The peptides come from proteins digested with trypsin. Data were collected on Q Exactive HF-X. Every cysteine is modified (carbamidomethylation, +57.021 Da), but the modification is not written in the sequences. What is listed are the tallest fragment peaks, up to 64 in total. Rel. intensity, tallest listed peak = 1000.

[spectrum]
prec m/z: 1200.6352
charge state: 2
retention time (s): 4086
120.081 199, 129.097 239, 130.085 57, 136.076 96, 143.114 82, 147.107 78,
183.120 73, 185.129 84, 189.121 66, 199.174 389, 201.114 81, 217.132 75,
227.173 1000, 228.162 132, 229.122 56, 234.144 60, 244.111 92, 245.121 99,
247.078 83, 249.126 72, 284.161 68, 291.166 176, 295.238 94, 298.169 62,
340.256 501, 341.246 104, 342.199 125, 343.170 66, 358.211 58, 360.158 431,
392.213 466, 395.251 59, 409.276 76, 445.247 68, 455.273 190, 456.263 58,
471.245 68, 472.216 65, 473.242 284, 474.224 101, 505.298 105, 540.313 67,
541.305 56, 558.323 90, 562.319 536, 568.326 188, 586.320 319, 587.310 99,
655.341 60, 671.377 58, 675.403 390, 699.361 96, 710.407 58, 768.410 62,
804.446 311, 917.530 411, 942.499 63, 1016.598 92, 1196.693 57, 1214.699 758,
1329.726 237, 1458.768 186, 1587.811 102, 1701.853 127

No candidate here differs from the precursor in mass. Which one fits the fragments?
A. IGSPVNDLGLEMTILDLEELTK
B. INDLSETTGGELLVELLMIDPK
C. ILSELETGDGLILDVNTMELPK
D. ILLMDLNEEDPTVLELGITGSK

Candidate D: ILLMDLNEEDPTVLELGITGSK. Count the b and y ions that match: 0 for A, 0 for B, 1 for C and 17 for D.

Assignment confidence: near certain
Explained peaks:
m/z 130.085: y1-NH3
m/z 227.173: b2
m/z 234.144: y2
m/z 291.166: y3
m/z 340.256: b3
m/z 360.158: int LMD
m/z 392.213: y4
m/z 473.242: int LLMD
m/z 505.298: y5
m/z 562.319: y6
m/z 675.403: y7
m/z 804.446: y8
m/z 917.530: y9
m/z 942.499: b8
m/z 1016.598: y10
m/z 1196.693: y12-H2O
m/z 1214.699: y12
m/z 1329.726: y13
m/z 1458.768: y14
m/z 1587.811: y15
m/z 1701.853: y16